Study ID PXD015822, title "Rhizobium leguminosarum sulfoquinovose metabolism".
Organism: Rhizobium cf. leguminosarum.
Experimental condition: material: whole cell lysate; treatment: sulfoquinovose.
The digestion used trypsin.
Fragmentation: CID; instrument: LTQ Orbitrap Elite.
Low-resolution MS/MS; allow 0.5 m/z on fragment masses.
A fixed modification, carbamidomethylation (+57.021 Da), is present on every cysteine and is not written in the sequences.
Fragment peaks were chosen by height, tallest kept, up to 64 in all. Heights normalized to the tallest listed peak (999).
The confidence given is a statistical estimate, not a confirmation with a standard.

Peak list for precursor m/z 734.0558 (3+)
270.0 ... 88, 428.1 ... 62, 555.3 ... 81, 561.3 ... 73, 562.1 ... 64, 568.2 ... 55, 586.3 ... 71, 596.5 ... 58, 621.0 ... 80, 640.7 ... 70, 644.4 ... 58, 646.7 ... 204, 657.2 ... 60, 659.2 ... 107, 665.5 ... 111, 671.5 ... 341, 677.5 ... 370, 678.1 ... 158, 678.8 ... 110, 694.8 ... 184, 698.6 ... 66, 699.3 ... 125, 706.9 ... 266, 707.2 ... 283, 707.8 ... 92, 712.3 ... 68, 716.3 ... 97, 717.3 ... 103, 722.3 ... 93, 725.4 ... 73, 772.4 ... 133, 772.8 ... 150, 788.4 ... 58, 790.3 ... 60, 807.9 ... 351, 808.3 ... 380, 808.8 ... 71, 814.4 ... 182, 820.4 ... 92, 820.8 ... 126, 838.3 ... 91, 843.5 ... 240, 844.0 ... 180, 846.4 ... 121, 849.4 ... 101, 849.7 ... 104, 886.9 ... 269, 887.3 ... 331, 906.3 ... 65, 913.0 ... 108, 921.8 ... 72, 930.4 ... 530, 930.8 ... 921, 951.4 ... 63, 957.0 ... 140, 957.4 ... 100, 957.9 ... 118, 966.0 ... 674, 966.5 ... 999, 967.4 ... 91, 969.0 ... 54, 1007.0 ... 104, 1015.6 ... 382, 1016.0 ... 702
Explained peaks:
- 561.3: y5
- 678.8: y12++
- 707.2: y13++
- 772.8: y14++
- 808.3: y15++
- 843.5: y16++
- 887.3: y17++
- 930.8: y18++
- 621.0: y18+++
- 966.5: y19++
- 1015.6: y20++
- 677.5: y20+++
- 428.1: b5
- 586.3: b7
- 788.4: b9
- 820.8: b17++
- 849.4: b18++
- 906.3: b19++
- 568.2: b7-H2O
- 957.0: b20++ or y19-H2O++
Candidate peptides:
1. GIVASSAAMGFVLQHGIGDTIR	confident
PTMs: none
Formula: C96H158N28O29S
Calculated mass: 2199.1470 Da
Precursor mass error: -0.7 ppm
Bond coverage: 12 of 21
Precursor neutral mass: 2199.146 Da